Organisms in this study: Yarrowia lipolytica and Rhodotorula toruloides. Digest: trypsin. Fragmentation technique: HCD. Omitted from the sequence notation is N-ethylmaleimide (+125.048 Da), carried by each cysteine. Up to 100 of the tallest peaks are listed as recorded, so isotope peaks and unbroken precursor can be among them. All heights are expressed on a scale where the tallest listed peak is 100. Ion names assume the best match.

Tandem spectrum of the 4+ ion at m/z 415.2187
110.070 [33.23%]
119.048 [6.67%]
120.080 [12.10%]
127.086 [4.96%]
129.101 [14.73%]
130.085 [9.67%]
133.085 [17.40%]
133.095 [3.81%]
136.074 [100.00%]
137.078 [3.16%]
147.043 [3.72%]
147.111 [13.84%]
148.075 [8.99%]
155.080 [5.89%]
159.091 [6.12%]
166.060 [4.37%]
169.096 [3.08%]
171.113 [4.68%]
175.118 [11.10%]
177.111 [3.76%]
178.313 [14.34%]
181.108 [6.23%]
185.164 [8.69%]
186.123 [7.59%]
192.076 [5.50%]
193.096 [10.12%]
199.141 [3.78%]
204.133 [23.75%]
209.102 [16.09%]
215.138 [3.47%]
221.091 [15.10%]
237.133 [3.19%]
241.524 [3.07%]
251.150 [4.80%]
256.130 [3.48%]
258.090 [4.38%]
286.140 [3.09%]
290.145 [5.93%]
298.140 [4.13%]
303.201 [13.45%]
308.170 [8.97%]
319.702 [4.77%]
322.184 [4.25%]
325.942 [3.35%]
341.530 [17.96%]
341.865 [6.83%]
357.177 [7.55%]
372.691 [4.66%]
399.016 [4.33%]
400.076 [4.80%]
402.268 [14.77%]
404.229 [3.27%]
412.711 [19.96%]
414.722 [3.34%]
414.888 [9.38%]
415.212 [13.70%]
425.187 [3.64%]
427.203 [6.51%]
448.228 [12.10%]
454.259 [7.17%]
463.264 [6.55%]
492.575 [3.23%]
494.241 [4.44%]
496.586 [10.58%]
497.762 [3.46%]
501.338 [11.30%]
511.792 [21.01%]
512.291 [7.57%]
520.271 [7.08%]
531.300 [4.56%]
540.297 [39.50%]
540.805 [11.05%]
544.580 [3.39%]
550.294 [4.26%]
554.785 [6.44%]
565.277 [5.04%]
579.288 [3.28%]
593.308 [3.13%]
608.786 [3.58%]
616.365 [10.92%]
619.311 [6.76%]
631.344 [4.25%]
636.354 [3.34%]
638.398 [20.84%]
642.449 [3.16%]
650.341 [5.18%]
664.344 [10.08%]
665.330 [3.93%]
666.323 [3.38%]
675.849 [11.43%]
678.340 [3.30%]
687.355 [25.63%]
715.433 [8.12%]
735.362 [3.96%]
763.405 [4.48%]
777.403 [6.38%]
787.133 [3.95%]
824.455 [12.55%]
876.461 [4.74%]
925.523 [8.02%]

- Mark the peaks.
  175.118 → y1 +R
290.145 → y2 +D
427.203 → y3 +H
687.355 → y5 +FL
412.711 → y6(2+) +H
448.228 → y7(2+) +A
497.762 → y8(2+) +V
554.785 → y9(2+) +N
619.311 → y10(2+) +E
675.849 → y11(2+) +L
496.586 → y12(3+) +H
372.691 → y12(4+)
520.271 → y13(3+) +A
171.113 → b2 +VA
308.170 → b3 +H
550.294 → b5 +LE
664.344 → b6 +N
763.405 → b7 +V
735.362 → y12-H2O(2+)
322.184 → AHL internal
357.177 → LEN internal
110.070 → Imm-H
120.080 → Imm-F

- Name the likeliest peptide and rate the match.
  1. VAHLENVAHFLHDR	almost certain, 99%